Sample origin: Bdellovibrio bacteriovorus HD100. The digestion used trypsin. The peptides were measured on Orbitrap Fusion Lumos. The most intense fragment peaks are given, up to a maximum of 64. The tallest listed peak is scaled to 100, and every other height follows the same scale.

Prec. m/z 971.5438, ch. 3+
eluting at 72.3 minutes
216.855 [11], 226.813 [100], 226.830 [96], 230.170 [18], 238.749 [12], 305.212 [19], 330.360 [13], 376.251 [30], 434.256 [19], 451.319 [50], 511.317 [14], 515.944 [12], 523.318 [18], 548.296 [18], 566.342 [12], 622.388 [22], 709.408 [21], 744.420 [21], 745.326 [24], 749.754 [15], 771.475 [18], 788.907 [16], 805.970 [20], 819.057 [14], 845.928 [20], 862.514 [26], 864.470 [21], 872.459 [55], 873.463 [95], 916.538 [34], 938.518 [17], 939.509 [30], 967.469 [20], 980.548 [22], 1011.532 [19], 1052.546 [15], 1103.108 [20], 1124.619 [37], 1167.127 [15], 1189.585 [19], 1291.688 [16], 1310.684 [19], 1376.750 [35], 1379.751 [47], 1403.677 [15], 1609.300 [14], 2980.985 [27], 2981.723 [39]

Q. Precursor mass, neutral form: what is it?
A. Mass (neutral) 2911.610 Da, computed as (m/z − 1.00728) × 3.

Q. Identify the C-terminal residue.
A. Lysine (K).

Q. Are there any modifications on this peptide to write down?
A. Yes. On the peptide: a TMTpro tag on the N-terminus, a TMTpro tag on K9 and a TMTpro tag on K18.

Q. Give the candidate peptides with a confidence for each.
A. {"(+304.21)-AFVAGADIK(+304.21)EIHDLDEEK(+304.21)": "99%"}

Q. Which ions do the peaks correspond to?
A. 305.212 intact tag, 376.251 b1, 451.319 y1, 523.318 b2, 622.388 b3, 709.408 y3, 805.970 b10 2+, 862.514 b11 2+, 980.548 y11-NH3 2+, 1052.546 y6, 1167.127 b16 2+